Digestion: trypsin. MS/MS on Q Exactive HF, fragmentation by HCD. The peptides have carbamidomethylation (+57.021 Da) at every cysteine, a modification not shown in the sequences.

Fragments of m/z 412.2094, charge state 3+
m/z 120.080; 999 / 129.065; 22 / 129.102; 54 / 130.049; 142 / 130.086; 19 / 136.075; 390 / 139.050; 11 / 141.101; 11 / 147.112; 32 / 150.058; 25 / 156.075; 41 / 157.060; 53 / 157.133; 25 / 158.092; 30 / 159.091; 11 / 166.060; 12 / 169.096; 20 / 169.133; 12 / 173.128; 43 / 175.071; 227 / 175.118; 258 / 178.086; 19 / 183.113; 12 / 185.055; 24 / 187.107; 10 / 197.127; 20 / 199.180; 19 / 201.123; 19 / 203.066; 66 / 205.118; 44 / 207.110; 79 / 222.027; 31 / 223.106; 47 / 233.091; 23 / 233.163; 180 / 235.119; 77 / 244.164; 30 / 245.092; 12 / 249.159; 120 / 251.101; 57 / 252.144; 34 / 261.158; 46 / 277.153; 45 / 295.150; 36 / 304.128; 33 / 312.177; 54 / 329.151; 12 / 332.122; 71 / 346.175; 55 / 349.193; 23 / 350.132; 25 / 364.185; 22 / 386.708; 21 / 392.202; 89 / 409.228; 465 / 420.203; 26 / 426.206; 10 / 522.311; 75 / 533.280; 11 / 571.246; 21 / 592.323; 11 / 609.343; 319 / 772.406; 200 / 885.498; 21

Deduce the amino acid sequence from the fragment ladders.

Taking the precursor at m/z 412.2094 with its charge of 3+, we get a neutral mass of 1233.606 Da.

The y ions, taken from the C-terminus, build up from water plus a proton (19.018):
y1 175.118: +156.100 = R
y2 312.177: +137.059 = H
y3 409.228: +97.051 = P
y4 522.311: +113.083 = L/I
y5 609.343: +87.032 = S
y6 772.406: +163.063 = Y
y7 885.498: +113.092 = L/I
From the last y ion up to MH+: 349.12 = unidentified residues

b series, N-terminal residue first, counted from a proton (1.007):
b2 203.066: +202.059 = a gap that could be A + M, or D + S
b3 350.132: +147.066 = F

These singly charged ions give only part of the sequence: [202.059 Da]FLYSLPHR. Any L could be I.

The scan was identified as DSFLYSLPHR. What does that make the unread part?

202.059: DS, 202.059 by calculation
Peptide mass: 1233.614 Da (calculated).

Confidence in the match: confident
Labelled peaks: [(120.080, "immonium F"), (409.228, "y3"), (136.075, "immonium Y"), (609.343, "y5"), (175.118, "y1"), (175.071, "a2"), (772.406, "y6"), (233.163, "internal FL-CO"), (249.159, "internal LY-CO"), (392.202, "y3-NH3"), (235.119, "internal PH"), (522.311, "y4"), (332.122, "b3-H2O"), (203.066, "b2"), (251.101, "internal YS"), (346.175, "internal LYS-H2O"), (312.177, "y2"), (223.106, "internal YS-CO"), (261.158, "internal FL"), (277.153, "internal LY"), (205.118, "y3^2"), (173.128, "internal SL-CO"), (295.150, "y2-NH3"), (158.092, "y1-NH3"), (350.132, "b3"), (185.055, "b2-H2O"), (233.091, "internal YS-H2O"), (364.185, "internal LYS"), (885.498, "y7"), (386.708, "y6^2"), (201.123, "internal SL"), (183.113, "internal SL-H2O"), (592.323, "y5-NH3")]